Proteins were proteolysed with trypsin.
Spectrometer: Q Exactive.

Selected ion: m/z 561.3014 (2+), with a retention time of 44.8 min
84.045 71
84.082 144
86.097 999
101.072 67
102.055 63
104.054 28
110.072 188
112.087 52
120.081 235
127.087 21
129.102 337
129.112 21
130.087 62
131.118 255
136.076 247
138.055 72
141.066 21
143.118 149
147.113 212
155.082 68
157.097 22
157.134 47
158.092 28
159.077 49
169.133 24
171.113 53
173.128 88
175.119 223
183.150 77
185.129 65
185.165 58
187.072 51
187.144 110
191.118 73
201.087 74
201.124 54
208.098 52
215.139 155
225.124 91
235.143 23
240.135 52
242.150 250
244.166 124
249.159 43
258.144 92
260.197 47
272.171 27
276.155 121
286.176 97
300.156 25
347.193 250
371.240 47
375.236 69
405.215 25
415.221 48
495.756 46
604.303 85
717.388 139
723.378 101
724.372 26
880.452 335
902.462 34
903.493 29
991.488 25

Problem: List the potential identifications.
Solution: {"LQYLNDSLR": "99%"}

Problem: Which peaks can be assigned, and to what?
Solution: immonium L/I 86.097, y7 880.452, b2 242.150, immonium Y 136.076, y1 175.119, y6 717.388, b2-NH3 225.124, y5 604.303, immonium Q-NH3 84.045, y3 375.236, immonium Q 101.072, immonium R-NH3 112.087, y8-H2O(2+) 495.756, y1-NH3 158.092, y8-NH3 991.488, b3 405.215

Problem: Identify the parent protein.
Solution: FAD-binding monooxygenase, PheA/TfdB family (MXAN_3533, Q1D6J6), residues 76 to 84.

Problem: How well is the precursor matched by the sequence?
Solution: The calculated m/z equals 561.3011; accordingly, the error equals +0.5 ppm.

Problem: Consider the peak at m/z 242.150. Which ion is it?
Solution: Identity of m/z 242.150: b2 - the first 2 residues (LQ), charge 1+.